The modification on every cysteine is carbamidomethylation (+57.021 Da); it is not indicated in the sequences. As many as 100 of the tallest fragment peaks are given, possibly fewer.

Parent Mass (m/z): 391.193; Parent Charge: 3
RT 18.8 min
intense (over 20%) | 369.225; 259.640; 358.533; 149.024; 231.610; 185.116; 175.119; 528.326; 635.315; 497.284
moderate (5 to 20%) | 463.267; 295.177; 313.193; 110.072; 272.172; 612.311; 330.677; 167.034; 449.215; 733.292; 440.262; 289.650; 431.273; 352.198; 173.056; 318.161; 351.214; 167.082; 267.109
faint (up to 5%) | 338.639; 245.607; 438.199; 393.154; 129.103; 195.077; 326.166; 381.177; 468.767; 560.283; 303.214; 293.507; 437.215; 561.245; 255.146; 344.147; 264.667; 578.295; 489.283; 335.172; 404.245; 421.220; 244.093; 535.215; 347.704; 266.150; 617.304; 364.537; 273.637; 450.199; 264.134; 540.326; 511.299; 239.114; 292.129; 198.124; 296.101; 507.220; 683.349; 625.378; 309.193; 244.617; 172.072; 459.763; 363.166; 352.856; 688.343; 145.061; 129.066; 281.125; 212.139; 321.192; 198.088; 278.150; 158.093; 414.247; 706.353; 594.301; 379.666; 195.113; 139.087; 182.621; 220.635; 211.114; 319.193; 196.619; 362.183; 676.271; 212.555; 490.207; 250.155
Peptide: KS[Phospho]PPANGAPPR
Confidence: confident, 99%
Runners-up: nothing close
PTMs: phosphorylation on S2
Monoisotopic mass: 1170.5547 Da
Matched intensity: 43%
Bonds covered: 9 of 10
From protein: Proline-rich transmembrane protein 2 (PRRT2, Q7Z6L0)
Precursor neutral mass: 1170.557 Da
Peaks accounted for:
int GA	129.07
y(1)-NH3	158.09
int NG	172.07
y(1)	175.12
y(3)++	185.12
int PP	195.11
b(4)-H3PO4++	196.62
b(2)-H3PO4	198.12
y(4)++	220.64
b(4)++	245.61
y(2)-NH3	255.15
int PPA	266.15
y(2)	272.17
b(5)++	281.13
b(3)-H3PO4	295.18
b(2)	296.10
y(3)-H2O	351.21
y(3)-NH3	352.20
p-H3PO4+++	358.53
y(3)	369.23
b(3)	393.15
int PPANG	437.22
y(4)	440.26
b(5)-H3PO4	463.27
b(4)	490.21
y(5)	497.28
b(5)	561.25
y(6)-NH3	594.30

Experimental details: Taxon: Homo sapiens. Sample conditions: material: brain tissue, entorhinal cortex; clinical group: Alzheimer's disease (Braak stage III-IV); extract: Fe(III)-IMAC phosphopeptide enrichment. Peptides were generated by digestion with trypsin. Acquired on Q Exactive HF with HCD.